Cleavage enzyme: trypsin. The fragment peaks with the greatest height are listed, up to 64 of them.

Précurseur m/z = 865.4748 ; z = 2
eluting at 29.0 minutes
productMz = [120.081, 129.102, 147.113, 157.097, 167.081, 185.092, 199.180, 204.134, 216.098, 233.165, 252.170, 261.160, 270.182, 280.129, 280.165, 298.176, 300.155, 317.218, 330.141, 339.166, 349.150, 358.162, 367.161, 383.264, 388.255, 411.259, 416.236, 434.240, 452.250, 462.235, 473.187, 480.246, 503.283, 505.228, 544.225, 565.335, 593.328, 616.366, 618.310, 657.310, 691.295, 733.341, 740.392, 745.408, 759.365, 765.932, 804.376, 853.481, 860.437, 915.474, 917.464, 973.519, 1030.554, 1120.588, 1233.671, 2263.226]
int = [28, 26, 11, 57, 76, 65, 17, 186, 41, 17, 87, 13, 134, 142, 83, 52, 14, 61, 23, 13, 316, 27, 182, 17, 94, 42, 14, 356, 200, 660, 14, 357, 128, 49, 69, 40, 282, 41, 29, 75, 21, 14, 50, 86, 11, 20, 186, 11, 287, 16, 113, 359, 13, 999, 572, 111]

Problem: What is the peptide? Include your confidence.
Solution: QAPSIIFIDEIDAIGK
Probability correct: 99%

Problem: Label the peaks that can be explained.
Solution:
147.113 y1+
204.134 y2+
317.218 y3+
388.255 y4+
503.283 y5+
616.366 y6+
745.408 y7+
860.437 y8+
973.519 y9+
1120.588 y10+
1233.671 y11+
129.102 y1-H2O+
280.129 b3-NH3+
367.161 b4-NH3+
480.246 b5-NH3+
593.328 b6-NH3+
740.392 b7-NH3+
853.481 b8-NH3+
157.097 internal PS-CO
167.081 internal PS-H2O
185.092 internal PS
233.165 internal IF-CO
261.160 internal IF
280.165 internal PSI-H2O
298.176 internal PSI
300.155 internal IDA
358.162 internal IDE
411.259 internal PSII
473.187 internal DEID
505.228 internal FIDE
120.081 imm(F)

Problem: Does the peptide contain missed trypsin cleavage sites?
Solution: Zero.

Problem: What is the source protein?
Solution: ATP-dependent zinc metalloprotease FtsH (ftsH, P71408, Helicobacter pylori), residues 261 to 276.

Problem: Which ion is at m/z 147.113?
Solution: m/z 147.113 is identified as y1+, representing the last residue (K), charge 1+.

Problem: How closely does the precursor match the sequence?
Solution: By calculation the m/z is 865.4722, which means an error of +3.0 ppm.